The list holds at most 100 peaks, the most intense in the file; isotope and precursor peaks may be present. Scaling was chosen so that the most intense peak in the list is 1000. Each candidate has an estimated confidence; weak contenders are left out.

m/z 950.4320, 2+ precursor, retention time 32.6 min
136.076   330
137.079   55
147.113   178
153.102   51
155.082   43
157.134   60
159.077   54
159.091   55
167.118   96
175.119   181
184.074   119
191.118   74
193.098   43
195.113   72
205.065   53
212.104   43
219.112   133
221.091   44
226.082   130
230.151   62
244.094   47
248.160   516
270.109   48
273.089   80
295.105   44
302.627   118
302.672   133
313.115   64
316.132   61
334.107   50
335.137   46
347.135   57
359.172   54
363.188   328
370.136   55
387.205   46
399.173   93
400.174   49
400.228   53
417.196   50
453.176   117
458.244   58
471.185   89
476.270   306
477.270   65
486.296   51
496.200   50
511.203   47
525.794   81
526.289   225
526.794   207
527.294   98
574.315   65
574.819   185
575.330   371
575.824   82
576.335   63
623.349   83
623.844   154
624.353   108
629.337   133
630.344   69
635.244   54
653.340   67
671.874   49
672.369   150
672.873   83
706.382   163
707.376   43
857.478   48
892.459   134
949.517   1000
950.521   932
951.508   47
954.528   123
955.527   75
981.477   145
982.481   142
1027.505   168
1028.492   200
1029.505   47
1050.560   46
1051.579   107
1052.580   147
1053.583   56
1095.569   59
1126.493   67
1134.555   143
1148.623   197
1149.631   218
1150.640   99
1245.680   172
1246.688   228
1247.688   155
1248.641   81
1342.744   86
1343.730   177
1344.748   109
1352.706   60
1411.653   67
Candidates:
1. ENSGTYNNQWMVIDTK 99%
Formula: C81H122N22O29S
Theoretical neutral mass: 1898.8469 Da
Precursor error: +1.4 ppm
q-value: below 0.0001
From protein: Phospholipase B-like (EmuJ_000220500, A0A087W0Z8)
Residues: 361-376
Species: Echinococcus multilocularis
Peak labels:
Y immonium	136.076
Y immonium M+1	137.079
y1	147.113
W immonium	159.091
b2-18	226.082
y2-18	230.151
b2	244.094
y2	248.160
b3-18	313.115
y3	363.188
b4-18	370.136
internal WMV	417.196
b5-18	471.185
y4	476.270
y4 M+1	477.270
y5	575.330
y5 M+1	576.335
y6	706.382
y7	892.459
y9	1134.555
y11	1411.653

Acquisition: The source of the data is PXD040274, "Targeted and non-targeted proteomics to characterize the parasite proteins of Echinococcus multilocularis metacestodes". The analysed material came from Echinococcus multilocularis. The sample: material: metacestode vesicle tissue; method: nanoLC C18, Q Exactive, data-dependent label-free. Cleaved with trypsin. Frag. method: HCD.